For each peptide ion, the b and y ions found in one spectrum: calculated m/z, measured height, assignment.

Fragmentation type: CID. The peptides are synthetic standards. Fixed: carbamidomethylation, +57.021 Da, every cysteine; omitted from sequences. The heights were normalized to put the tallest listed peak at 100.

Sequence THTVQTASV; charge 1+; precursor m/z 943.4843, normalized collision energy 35
m/z=340.162, I=6 (b3); m/z=377.203, I=3 (y4); m/z=439.230, I=11 (b4); m/z=505.262, I=9 (y5); m/z=567.289, I=30 (b5);
m/z=604.330, I=9 (y6); m/z=668.336, I=32 (b6); m/z=705.378, I=4 (y7); m/z=739.373, I=100 (b7); m/z=826.405, I=79 (b8);
m/z=842.437, I=4 (y8)

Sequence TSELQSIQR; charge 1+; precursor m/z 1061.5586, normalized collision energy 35
m/z=318.130, I=4 (b3); m/z=416.262, I=4 (y3); m/z=431.214, I=5 (b4); m/z=503.294, I=6 (y4); m/z=559.272, I=3 (b5);
m/z=631.352, I=5 (y5); m/z=646.304, I=4 (b6); m/z=744.436, I=100 (y6); m/z=759.388, I=5 (b7); m/z=873.479, I=6 (y7);
m/z=887.447, I=2 (b8); m/z=960.511, I=7 (y8)

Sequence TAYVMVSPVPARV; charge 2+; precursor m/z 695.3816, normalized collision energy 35
m/z=274.187, I=3 (y2); m/z=336.155, I=11 (b3); m/z=435.224, I=10 (b4); m/z=442.277, I=85 (y4); m/z=527.807, I=2 (y10^2+);
m/z=541.346, I=3 (y5); m/z=566.264, I=17 (b5); m/z=609.339, I=12 (y11^2+); m/z=636.842, I=37 (b12^2+); m/z=638.398, I=74 (y6);
m/z=644.858, I=1 (y12^2+); m/z=665.333, I=58 (b6); m/z=725.430, I=100 (y7); m/z=752.365, I=32 (b7); m/z=824.499, I=35 (y8);
m/z=849.417, I=5 (b8); m/z=948.486, I=67 (b9); m/z=955.539, I=30 (y9); m/z=1045.539, I=1 (b10); m/z=1054.608, I=11 (y10);
m/z=1116.576, I=4 (b11); m/z=1217.671, I=2 (y11)

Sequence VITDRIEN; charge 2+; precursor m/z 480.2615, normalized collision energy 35
m/z=213.160, I=25 (b2); m/z=262.103, I=3 (y2); m/z=314.207, I=3 (b3); m/z=374.185, I=4 (y6^2+); m/z=375.187, I=2 (y3);
m/z=414.235, I=4 (b7^2+); m/z=429.234, I=2 (b4); m/z=430.727, I=4 (y7^2+); m/z=531.289, I=1 (y4); m/z=585.336, I=3 (b5);
m/z=646.315, I=6 (y5); m/z=698.420, I=11 (b6); m/z=747.363, I=100 (y6); m/z=827.462, I=21 (b7); m/z=860.447, I=2 (y7)

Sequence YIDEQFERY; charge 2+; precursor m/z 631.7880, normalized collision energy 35
m/z=277.155, I=23 (b2); m/z=338.182, I=17 (y2); m/z=392.182, I=11 (b3); m/z=467.225, I=16 (y3); m/z=493.714, I=3 (y7^2+);
m/z=521.224, I=8 (b4); m/z=541.251, I=30 (b8^2+); m/z=550.256, I=2 (y8^2+); m/z=614.293, I=30 (y4); m/z=649.283, I=7 (b5);
m/z=742.352, I=18 (y5); m/z=796.351, I=6 (b6); m/z=871.394, I=15 (y6); m/z=925.394, I=7 (b7); m/z=986.421, I=100 (y7);
m/z=1081.495, I=7 (b8); m/z=1099.505, I=3 (y8)